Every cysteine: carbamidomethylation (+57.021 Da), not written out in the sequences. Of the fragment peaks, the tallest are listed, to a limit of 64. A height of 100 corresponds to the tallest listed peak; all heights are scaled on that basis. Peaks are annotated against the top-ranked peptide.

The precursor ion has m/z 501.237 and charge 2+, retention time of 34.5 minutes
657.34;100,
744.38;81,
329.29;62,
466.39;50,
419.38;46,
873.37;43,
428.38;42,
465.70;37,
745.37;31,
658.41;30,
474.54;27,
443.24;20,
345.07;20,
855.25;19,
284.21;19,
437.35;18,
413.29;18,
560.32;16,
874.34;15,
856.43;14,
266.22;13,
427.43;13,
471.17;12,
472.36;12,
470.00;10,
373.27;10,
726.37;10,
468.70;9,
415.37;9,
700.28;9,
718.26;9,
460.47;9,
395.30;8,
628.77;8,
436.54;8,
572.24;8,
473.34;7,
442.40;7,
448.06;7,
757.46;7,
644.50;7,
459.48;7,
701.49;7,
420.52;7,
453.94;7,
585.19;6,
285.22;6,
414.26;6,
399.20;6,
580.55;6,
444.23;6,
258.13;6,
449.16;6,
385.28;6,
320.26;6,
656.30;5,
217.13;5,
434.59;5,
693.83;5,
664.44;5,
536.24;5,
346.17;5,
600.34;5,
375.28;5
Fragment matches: 284.21 -> y2 | 413.29 -> y3 | 560.32 -> y4 | 657.34 -> y5 | 329.29 -> y5 2+ | 744.38 -> y6 | 873.37 -> y7 | 437.35 -> y7 2+ | 258.13 -> b3 | 345.07 -> b4 | 718.26 -> b7 | 266.22 -> y2-H2O | 395.30 -> y3-H2O | 726.37 -> y6-H2O | 700.28 -> b7-H2O | 658.41 -> y5 isotope | 745.37 -> y6 isotope | 874.34 -> y7 isotope
Interpretation: GAESPFEEK(+8)
Chance of being right: 0.99
Formula: C37[13C]6H64N8[15N]2O17
Monoisotopic mass: 1000.4593 Da
Share of listed intensity explained: 49%
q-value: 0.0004
Protein match: Microtubule-associated protein 1B (MAP1B, P46821)
Species: Homo sapiens
Observed mass: 1000.459 Da

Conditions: Species sampled: Homo sapiens. Recorded for this sample: strain: RPE-1; material: cell lysate; extract: GFP nanotrap immunoprecipitation; silac channels: GFP (light), GFP-SNX3 (medium), GFP-SNX12 (heavy). Proteins were subjected to digestion with trypsin. How were the spectra acquired? On LTQ Orbitrap Velos, using CID. The fragment scans are low resolution (about ±0.5 m/z).